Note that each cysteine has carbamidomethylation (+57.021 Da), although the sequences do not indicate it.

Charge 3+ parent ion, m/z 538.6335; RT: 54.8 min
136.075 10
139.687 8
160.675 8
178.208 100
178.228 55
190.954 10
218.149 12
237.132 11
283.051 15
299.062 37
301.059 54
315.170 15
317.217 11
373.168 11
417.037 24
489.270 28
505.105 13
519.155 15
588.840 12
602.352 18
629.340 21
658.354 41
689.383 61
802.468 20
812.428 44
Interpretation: IK[+114.0429]STNPGISIGDVAK [high, 99%]
PTMs: a diglycine remnant of ubiquitin on K2
Formula: C69H120N20O24
Theoretical neutral mass: 1612.8784 Da
Matched intensity: 36%
Protein: High mobility group protein B3 (HMGB3, O15347)
Residues: 111-125
Protein's organism: Homo sapiens
Neutral mass: 1612.879 Da
Fragment assignments: 689.383 -> y7; 812.428 -> b7; 658.354 -> b5; 489.270 -> y5; 802.468 -> y8; 602.352 -> y6; 218.149 -> y2; 317.217 -> y3

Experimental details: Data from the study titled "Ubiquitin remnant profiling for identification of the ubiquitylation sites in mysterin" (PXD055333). Sample source (organism): Homo sapiens. The sample: strain: HEK293T; material: cells; genotype: mysterin wild type overexpression; extract: K-ε-GG ubiquitin remnant peptide enrichment. Digestion of the proteins employed trypsin. The instrument was Orbitrap Fusion Lumos, and the fragmentation method was HCD.